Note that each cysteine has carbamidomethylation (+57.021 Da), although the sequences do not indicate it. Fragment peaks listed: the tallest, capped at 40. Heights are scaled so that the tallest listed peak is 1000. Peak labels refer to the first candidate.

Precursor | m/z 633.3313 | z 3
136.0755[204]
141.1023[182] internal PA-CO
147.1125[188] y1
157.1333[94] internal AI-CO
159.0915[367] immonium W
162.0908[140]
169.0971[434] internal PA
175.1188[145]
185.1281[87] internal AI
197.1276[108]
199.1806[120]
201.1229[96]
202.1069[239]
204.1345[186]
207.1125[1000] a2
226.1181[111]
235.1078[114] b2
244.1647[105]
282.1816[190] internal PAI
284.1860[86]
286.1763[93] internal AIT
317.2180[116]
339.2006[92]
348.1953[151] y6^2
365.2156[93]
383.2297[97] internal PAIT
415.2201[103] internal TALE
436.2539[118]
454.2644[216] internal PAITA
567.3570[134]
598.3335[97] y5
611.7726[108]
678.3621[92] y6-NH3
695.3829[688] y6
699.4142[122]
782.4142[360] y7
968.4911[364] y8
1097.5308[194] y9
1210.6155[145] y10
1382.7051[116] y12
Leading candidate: SFPAITALEWSPSHNLK (very strong)
Modifications: none; Elemental formula: C88H132N22O25; Calculated mass: 1896.9734 Da; Intensity explained: 70%; Cleavages seen: 9 of 16; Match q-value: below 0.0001; Residues the ladder does not order: S1-F2, P3-I5, T6-A7, S13-L16

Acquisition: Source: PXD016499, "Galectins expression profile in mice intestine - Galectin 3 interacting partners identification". Species of origin: Mus musculus. Conditions of this sample: strain: C57BL/6; material: jejunum enterocytes. Cleavage enzyme: trypsin. Fragmentation was carried out by HCD.